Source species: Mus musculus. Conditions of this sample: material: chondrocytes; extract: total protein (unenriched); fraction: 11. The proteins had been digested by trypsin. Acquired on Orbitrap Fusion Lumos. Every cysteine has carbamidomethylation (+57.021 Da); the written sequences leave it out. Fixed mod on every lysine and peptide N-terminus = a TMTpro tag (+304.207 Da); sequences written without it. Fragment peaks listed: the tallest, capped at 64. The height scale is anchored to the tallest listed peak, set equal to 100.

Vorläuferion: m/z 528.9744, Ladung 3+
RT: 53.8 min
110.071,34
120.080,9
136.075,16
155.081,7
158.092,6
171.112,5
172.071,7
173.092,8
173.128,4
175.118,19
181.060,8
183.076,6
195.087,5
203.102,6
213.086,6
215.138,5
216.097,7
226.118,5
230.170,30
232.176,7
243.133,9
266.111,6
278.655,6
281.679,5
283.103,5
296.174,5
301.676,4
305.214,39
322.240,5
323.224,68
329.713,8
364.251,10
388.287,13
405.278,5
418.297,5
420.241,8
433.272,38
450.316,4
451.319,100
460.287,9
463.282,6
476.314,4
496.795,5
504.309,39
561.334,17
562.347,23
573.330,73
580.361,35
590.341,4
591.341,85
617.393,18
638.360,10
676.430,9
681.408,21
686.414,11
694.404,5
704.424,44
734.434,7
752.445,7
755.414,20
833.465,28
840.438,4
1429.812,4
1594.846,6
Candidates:
1. QASLEATEK (prob. 0.99)
Molecular formula: C56[13C]14H119N13[15N]4O23
Calculated monoisotopic mass: 1583.9016 Da
Precursor error: -0.1 ppm
Bonds covered: 8 of 8
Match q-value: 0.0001
Protein match: Golgb1 protein (Golgb1, B2RWW2)
Order taken from the database: none
What each peak is: {"internal-AT-H2O": 155.081, "internal-AT": 173.092, "internal-LE-CO": 215.138, "internal-LE": 243.133, "y_2-H2O++": 281.679, "cleaved tag": 305.214, "a_1": 405.278, "b_1": 433.272, "y_1": 451.319, "a_2": 476.314, "b_2": 504.309, "y_2-H2O": 562.347, "b_3-H2O": 573.330, "y_2": 580.361, "b_3": 591.341, "a_4": 676.430, "y_3": 681.408, "b_4-H2O": 686.414, "b_4": 704.424, "y_4-H2O": 734.434, "y_4": 752.445, "b_5": 833.465}